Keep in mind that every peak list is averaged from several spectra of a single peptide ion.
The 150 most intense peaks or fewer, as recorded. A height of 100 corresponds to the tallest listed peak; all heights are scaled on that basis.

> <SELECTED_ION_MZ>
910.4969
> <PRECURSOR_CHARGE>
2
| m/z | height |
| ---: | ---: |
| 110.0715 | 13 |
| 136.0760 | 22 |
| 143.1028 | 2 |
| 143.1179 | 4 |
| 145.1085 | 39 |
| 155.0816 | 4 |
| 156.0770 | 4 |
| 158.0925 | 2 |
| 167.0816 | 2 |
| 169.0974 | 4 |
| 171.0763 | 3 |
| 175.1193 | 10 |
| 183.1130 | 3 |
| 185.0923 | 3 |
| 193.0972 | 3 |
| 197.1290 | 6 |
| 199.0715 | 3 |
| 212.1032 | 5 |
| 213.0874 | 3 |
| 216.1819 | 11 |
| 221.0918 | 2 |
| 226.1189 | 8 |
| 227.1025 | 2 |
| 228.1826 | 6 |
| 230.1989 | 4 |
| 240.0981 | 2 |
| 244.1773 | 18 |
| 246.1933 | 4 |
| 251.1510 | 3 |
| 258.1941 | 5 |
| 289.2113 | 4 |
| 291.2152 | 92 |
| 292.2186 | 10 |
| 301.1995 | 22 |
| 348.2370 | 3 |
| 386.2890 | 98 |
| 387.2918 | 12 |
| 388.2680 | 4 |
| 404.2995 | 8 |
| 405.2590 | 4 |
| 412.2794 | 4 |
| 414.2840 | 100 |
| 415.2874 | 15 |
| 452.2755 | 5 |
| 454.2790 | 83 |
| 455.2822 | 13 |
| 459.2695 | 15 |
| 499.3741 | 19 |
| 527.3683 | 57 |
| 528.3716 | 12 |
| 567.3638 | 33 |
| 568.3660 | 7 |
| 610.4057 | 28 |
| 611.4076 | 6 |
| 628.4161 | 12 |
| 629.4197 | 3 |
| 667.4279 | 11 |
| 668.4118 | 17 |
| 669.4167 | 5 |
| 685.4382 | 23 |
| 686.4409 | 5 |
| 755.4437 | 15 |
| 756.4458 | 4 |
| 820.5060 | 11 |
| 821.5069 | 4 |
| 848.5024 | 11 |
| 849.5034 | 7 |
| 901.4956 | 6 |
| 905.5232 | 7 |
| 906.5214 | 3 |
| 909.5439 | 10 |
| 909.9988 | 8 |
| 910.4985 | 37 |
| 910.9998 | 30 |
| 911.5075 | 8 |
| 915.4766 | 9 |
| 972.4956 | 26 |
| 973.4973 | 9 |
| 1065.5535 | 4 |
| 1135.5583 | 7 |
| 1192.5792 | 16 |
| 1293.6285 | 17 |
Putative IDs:
* [+144.1021]-VGLLTGYGC[+57.0215]STLYK[+144.1021]	0.99
Modified residues: an iTRAQ 4-plex tag on the N-terminus, carbamidomethylation on C9 and an iTRAQ 4-plex tag on K14
Molecular formula: C77[13C]6H134N18[15N]2O23S
Matched intensity: 86%
Residues the ladder does not order: none
Peak annotations: 291.2152 y1, 454.2790 y2, 567.3638 y3, 668.4118 y4, 755.4437 y5, 915.4766 y6, 972.4956 y7, 1135.5583 y8, 1192.5792 y9, 1293.6285 y10, 244.1773 b1, 301.1995 b2, 414.2840 b3, 527.3683 b4, 628.4161 b5, 685.4382 b6, 848.5024 b7, 905.5232 b8, 1065.5535 b9, 610.4057 b5-H2O, 667.4279 b6-H2O, 216.1819 a1, 386.2890 a3, 499.3741 a4, 820.5060 a7, 901.4956 precursor-H2O++, 910.4985 precursor++, 193.0972 internal GY-CO, 221.0918 internal GY, 136.0760 Y immonium, 145.1085 intact tag, 292.2186 y1 M+1, 387.2918 a3 M+1, 415.2874 b3 M+1, 455.2822 y2 M+1, 528.3716 b4 M+1, 568.3660 y3 M+1, 611.4076 b5-H2O M+1, 629.4197 b5 M+1, 669.4167 y4 M+1, 686.4409 b6 M+1, 756.4458 y5 M+1, 821.5069 a7 M+1, 849.5034 b7 M+1, 906.5214 b8 M+1, 910.9998 precursor++ M+1, 911.5075 precursor++ M+2, 973.4973 y7 M+1

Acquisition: Source species: Plasmodium falciparum. The spectra were recorded with HCD fragmentation.